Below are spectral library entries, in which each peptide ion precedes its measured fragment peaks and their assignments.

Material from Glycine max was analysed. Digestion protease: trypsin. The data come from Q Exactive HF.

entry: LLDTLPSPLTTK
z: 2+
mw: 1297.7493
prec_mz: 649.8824
mz_array: [102.055,104.053,110.072,120.081,129.102,136.076,147.113,167.082,173.129,175.119,183.149,185.092,187.143,189.087,199.071,199.180,201.124,211.144,215.139,217.082,227.175,229.118,233.165,243.134,248.161,249.123,261.124,261.160,264.135,267.242,277.119,286.139,294.181,295.238,312.155,312.192,330.166,342.202,349.208,367.235,390.202,395.228,397.245,399.224,425.239,443.250,478.268,496.278,528.337,541.338,559.344,577.336,579.312,585.335,646.376,668.353,725.419,740.376,743.429,841.425,856.509,886.440,957.560,1072.589]
intensity_array: [0.05,0.08,0.07,0.53,0.13,0.31,0.11,0.04,0.07,0.08,0.06,0.09,0.06,0.05,0.05,0.70,0.11,0.08,0.09,0.17,0.38,0.12,0.21,0.04,0.06,0.09,0.04,0.10,0.04,0.07,0.04,0.06,0.07,0.05,0.36,0.08,0.23,0.16,0.18,0.07,0.05,0.13,0.04,0.05,0.17,0.19,0.06,0.07,0.05,0.07,0.48,0.10,0.04,0.13,0.09,0.04,0.08,0.06,1.00,0.06,0.09,0.05,0.07,0.22]
label: [null,null,null,null,"y1-H2O",null,"y1","int PS-H2O",null,null,"int LP-CO","int PS","int TL-CO","int DT-CO","int DT-H2O","a2","int LD-CO","int LP","int TL","int DT","b2","int LD",null,null,"y2",null,null,null,null,null,null,null,"int TLP-H2O",null,"int LDT-H2O","int TLP","int LDT","b3","y3",null,null,"int LPSP",null,"int TLPS","b4-H2O","b4",null,"int PSPLT",null,"y5-H2O","y5",null,null,null,"y6",null,"y7-H2O",null,"y7",null,"y8",null,"y9","y10"]
Confidence: 0.99

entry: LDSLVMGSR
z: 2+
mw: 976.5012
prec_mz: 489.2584
mz_array: [70.066,72.082,74.061,84.045,84.081,86.060,86.097,88.040,101.071,102.056,104.053,110.072,112.087,120.081,129.102,130.087,132.080,136.076,147.113,149.074,155.118,157.134,158.093,159.092,170.060,173.128,175.119,183.113,185.164,200.139,201.123,203.066,203.121,217.137,221.129,229.118,245.125,262.151,270.144,273.134,282.180,294.181,298.139,300.192,301.130,302.146,316.150,319.172,351.204,383.229,396.201,401.237,411.220,415.220,433.187,450.212,532.255,544.321,549.281,563.283,662.364,749.396,846.408,864.425]
intensity_array: [0.10,0.13,0.01,0.04,0.06,0.01,1.00,0.01,0.01,0.04,0.10,0.14,0.03,0.06,0.09,0.04,0.01,0.10,0.08,0.02,0.03,0.06,0.04,0.03,0.01,0.12,0.14,0.14,0.02,0.02,0.31,0.01,0.01,0.01,0.02,0.27,0.02,0.01,0.03,0.03,0.01,0.01,0.18,0.03,0.04,0.06,0.16,0.12,0.01,0.08,0.03,0.03,0.02,0.03,0.05,0.34,0.01,0.04,0.37,0.02,0.08,0.30,0.03,0.12]
label: [null,"imm(V)",null,null,null,null,"imm(L/I)","imm(D)",null,null,"imm(M)",null,"imm(R-NH3)",null,null,null,null,null,null,null,null,null,"y1-NH3",null,null,null,"y1",null,null,null,"a2","int DS",null,null,null,"b2","y2-NH3","y2",null,null,"int SLV-H2O",null,"b3-H2O","int SLV",null,"y3-NH3","b3","y3",null,null,null,null,"b4-H2O","int DSLV","y4-NH3","y4","y5-NH3",null,"y5",null,"y6","y7","y8-H2O","y8"]
Confidence: 0.99

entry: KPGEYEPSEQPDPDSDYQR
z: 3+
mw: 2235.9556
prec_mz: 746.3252
mz_array: [155.081,167.081,175.119,185.092,199.071,209.091,213.067,213.087,217.081,226.154,240.098,258.108,284.123,293.112,296.124,300.118,303.177,314.134,314.168,323.134,331.162,345.141,412.221,415.146,419.194,424.181,425.163,432.188,440.694,442.191,447.187,466.241,500.225,546.736,558.218,575.281,576.225,581.269,601.754,668.181,668.298,676.331,686.310,704.324,783.324,801.373,863.353,870.399,880.378,888.409,989.454,995.403,999.437,1000.427,1017.450,1034.475,1075.430,1092.458,1127.490,1128.492,1145.512,1203.487,1340.554,1357.579]
intensity_array: [0.01,0.06,0.07,0.19,0.01,0.04,0.01,0.28,0.04,0.03,0.06,0.02,0.07,0.03,0.06,0.01,0.02,0.05,0.01,0.02,0.04,0.03,0.04,0.04,0.01,0.02,0.01,0.01,0.08,0.08,0.05,0.21,0.02,0.02,0.01,0.04,0.10,0.02,0.01,0.01,0.31,0.03,0.03,0.37,0.15,0.02,0.04,0.11,1.00,0.12,0.03,0.07,0.03,0.01,0.20,0.04,0.01,0.35,0.03,0.04,0.20,0.02,0.02,0.03]
label: ["int PG","int PS-H2O","y1","int PS","int SE-H2O",null,null,"int PD","int SE","b2","int EQ-H2O","int EQ","int PGE","int EY","int EPS-H2O","int PDS","y2","int EPS",null,null,null,"int SEQ","b4","int DPDS",null,null,"int PDPD",null,"y7^2","int PSEQ","int PGEY","y3","b9-H2O^2","y9^2",null,"b5","int PGEYE","y4","y10-H2O^2",null,"y5","a6","b6-H2O","b6","y6","b7","y7-NH3","b8-H2O","y7","b8","a9","y8","b9-H2O","b9-NH3","b9",null,"y9-NH3","y9","b10-H2O","b10-NH3","b10","y10-NH3","b12-NH3","b12"]
Confidence: 0.99